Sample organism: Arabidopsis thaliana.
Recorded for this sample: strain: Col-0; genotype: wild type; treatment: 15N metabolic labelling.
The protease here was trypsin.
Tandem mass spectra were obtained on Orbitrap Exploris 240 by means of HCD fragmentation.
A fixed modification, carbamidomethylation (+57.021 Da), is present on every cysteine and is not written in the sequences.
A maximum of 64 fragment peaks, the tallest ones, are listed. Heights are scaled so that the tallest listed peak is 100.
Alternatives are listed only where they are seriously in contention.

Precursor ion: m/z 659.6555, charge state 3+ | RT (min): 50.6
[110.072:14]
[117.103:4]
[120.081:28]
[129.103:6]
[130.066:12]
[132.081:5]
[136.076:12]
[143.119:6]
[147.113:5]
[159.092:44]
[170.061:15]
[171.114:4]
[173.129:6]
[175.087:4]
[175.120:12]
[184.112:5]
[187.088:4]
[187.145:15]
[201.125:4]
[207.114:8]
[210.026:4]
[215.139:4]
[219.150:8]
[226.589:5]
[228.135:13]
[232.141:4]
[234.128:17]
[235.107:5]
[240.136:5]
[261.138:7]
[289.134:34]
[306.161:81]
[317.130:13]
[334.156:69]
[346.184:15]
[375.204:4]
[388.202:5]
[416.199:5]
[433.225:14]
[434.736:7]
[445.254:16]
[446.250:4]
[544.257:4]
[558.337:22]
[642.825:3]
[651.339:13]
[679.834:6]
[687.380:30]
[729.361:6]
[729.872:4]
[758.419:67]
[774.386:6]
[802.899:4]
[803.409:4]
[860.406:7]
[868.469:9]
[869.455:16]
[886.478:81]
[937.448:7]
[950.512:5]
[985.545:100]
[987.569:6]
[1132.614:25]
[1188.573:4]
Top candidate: GSLDFVGINHYTTYYAR [90%]
PTMs: none; Formula: C91H129N23O27; Precursor mass error: +0.9 ppm; Matched intensity: 11%; Cleavages seen: 7 of 16; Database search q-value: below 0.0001; Residues whose order the peaks leave open: G1-L3, G7-H10, T12-A16
Ion assignments: 120.081 Imm-F, 110.072 Imm-H, 175.120 y1, 136.076 Imm-Y, 937.448 y7, 860.406 y14++, 774.386 y6, 679.834 y11++, 729.361 y12++, 240.136 b3-H2O, 802.899 y13++
Likely co-fragmented peptide: WFVQAELVNGR (2+, m/z 659.85): 232.141 y2, 334.156 b2, 346.184 y3, 433.225 b3, 445.254 y4, 558.337 y5, 687.380 y6, 758.419 y7, 886.478 y8, 985.545 y9, 1132.614 y10